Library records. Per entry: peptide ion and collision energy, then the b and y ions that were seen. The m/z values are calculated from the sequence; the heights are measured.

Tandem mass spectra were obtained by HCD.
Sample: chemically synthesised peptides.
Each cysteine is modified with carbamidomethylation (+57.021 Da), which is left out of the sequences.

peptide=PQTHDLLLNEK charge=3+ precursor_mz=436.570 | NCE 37
147.113	81	y1+
226.119	16	b2+
232.616	20	b4++
276.155	19	y2+
290.130	100	b5++
327.166	20	b3+
346.672	27	b6++
390.198	36	y3+
491.272	8	y8++
503.282	29	y4+
579.252	49	b5+
616.366	17	y5+
692.336	17	b6+
729.451	8	y6+
805.420	10	b7+
844.477	8	y7+

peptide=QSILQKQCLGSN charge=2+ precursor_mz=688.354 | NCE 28
133.061	100	y1+
216.098	66	b2+
220.093	51	y2+
277.114	36	y3+
329.182	67	b3+
390.198	18	y4+
413.743	10	b7++
442.266	16	b4+
550.229	25	y5+
622.327	11	b11++
678.288	13	y6+
806.383	94	y7+
826.478	13	b7+
934.441	51	y8+
986.509	10	b8+
1047.525	55	y9+
1160.609	22	y10+

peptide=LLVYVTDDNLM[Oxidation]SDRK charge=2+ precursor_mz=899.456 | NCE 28
147.113	3	y1+
227.175	80	b2+
303.214	23	y2+
326.244	55	b3+
489.307	33	b4+
505.273	8	y4+
588.376	13	b5+
605.772	12	y10++
652.308	8	y5+
655.306	15	y11++
689.423	4	b6+
736.838	65	y12++
786.372	69	y13++
804.450	5	b7+
842.914	12	y14++
879.435	22	y7+
919.477	5	b8+
994.462	23	y8+
1109.489	25	y9+
1210.537	100	y10+
1293.640	2	b11+
1309.605	51	y11+
1472.669	38	y12+
1495.698	3	b13+
1571.737	15	y13+